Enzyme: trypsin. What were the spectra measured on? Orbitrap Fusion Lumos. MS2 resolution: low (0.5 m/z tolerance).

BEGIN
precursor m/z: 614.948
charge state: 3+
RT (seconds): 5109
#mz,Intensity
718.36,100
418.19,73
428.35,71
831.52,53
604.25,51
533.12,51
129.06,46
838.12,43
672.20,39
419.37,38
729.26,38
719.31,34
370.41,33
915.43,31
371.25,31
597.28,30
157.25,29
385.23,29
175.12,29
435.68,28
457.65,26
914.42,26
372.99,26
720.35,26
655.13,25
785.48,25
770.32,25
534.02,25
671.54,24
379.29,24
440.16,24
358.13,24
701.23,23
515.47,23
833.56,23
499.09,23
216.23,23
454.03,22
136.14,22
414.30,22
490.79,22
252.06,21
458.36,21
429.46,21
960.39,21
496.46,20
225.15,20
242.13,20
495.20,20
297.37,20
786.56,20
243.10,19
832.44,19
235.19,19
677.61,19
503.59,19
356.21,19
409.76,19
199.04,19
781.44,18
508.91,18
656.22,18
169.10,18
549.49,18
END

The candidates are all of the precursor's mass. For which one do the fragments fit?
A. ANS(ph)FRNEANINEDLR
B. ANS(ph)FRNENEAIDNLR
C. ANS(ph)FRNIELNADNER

The answer is C. Looking at matched b and y ions, we get 6 for A, 6 for B and 11 for C.

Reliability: 0.99
Identified fragments: y6 (718.36), y3 (418.19), y7 (831.52), y5 (604.25), y4 (533.12), y11(2+) (672.20), y6 iso1 (719.31), y1 (175.12), b8-98(2+) (457.65), b8-98 (914.42), b6 or b13(2+) (770.32), y6-17 (701.23), y8 (960.39), y7 iso1 (832.44), b2-17 (169.10)